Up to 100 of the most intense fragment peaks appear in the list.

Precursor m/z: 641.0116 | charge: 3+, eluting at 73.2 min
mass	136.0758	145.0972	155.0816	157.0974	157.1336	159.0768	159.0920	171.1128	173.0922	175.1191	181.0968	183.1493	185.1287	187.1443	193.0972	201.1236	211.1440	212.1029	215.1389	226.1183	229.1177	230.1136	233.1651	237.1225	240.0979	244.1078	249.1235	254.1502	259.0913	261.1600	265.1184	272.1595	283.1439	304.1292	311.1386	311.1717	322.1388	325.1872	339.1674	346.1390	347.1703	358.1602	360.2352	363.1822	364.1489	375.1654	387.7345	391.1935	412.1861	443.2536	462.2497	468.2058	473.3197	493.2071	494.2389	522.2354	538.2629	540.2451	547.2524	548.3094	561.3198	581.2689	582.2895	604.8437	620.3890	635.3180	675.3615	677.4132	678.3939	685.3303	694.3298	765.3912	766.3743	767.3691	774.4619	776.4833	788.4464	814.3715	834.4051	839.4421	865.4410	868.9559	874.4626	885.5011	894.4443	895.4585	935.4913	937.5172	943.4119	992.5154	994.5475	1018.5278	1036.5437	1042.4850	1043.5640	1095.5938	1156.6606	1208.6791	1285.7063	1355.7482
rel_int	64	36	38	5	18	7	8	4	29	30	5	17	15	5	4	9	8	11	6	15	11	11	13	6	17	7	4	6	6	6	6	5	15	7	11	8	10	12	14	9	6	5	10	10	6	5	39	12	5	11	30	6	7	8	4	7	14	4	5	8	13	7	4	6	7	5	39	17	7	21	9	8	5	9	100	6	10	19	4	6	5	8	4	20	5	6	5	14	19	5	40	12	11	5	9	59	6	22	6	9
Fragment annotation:
mz,ion
175.1191,y1 +R
363.1822,y3 +MG
462.2497,y4 +V
561.3198,y5 +V
675.3615,y6 +N
788.4464,y7 +L
885.5011,y8 +P
443.2536,y8^2
1043.5640,y10 +GT
1156.6606,y11 +L
1285.7063,y12 +E
868.9559,y17^2
185.1287,b2 +LA
272.1595,b3 +S
765.3912,b8
935.4913,b10 +LG
1036.5437,b11 +T
254.1502,b3-H2O
311.1717,b4-H2O
1018.5278,b11-H2O
865.4410,b18-NH3^2
157.1336,a2
325.1872,internal-PLN
Sequence: LASGVAHELGTPLNVVMGR (probable)
Modified residues: none
Monoisotopic mass: 1920.0251 Da
Mass error: -6.3 ppm
Share of listed intensity explained: 23%
Bond coverage: 13 of 18
Protein: histidine kinase (MXAN_0938, Q1DDS4)
Position in protein: 262-280
Protein's organism: Myxococcus xanthus
Neutral mass: 1920.013 Da
Residues whose order the peaks leave open: L1-A2, G4-H7, M17-G18
Probably mixed in: ATAGTYFITGYPGFIGKR/3 at m/z 640.67, with b2 173.0922, y3 360.2352, y4 473.3197, y5 620.3890, y6 677.4132, y7 774.4619, y9 994.5475, y10 1095.5938, y11 1208.6791, y12 1355.7482

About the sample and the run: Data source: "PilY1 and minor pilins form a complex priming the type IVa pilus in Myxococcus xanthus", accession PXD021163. The biological source of the sample is Myxococcus xanthus DK 1622. Experimental condition: strain: DK1622 derivative. The digest was prepared with trypsin. MS instrument: Q Exactive.